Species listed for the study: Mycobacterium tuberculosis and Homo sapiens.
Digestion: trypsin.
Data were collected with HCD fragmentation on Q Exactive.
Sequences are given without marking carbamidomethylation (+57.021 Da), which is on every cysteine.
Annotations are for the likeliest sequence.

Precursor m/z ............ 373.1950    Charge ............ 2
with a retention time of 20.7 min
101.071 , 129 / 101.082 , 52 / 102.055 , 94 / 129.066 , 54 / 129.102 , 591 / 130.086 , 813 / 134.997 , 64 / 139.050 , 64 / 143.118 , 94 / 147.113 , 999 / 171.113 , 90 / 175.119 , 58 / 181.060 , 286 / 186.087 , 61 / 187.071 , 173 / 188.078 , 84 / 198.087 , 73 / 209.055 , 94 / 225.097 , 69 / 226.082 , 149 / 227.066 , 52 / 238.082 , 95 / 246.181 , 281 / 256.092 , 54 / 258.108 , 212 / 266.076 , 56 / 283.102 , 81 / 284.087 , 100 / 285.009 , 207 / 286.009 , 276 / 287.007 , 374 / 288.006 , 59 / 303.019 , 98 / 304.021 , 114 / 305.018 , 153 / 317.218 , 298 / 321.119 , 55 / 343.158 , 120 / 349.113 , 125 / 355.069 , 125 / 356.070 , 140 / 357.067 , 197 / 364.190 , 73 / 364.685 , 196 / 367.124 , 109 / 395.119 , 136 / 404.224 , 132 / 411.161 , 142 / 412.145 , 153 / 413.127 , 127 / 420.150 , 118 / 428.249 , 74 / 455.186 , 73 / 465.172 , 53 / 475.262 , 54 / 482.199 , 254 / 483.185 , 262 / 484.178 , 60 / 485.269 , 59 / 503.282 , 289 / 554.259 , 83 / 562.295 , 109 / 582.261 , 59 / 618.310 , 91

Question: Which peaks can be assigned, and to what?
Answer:
mz,ion
147.11,y1 +K
246.18,y2 +V
317.22,y3 +A
503.28,y5 +GE
129.10,y1-H2O
130.09,y1-NH3
428.25,y4-H2O
485.27,y5-H2O
225.10,b2-H2O
226.08,b2-NH3
283.10,b3-NH3
411.16,b4-H2O
412.15,b4-NH3
482.20,b5-H2O
483.19,b5-NH3
582.26,b6-NH3
101.07,a1
364.19,parent-H2O++
364.69,parent-NH3++
143.12,AV-CO internal
171.11,AV internal
187.07,GE internal
258.11,GEA internal
102.06,Imm-E

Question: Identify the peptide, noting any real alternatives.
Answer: QNGEAVK
Confidence: near certain
Competing matches: n/a

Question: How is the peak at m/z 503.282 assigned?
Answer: Identity of m/z 503.282: y5 - the last 5 residues (GEAVK), charge 1+.

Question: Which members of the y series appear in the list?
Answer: y1, y2, y3 and y5.

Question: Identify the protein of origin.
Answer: Immunoglobulin heavy constant mu (IGHM, P01871, Homo sapiens), residues 262 to 268.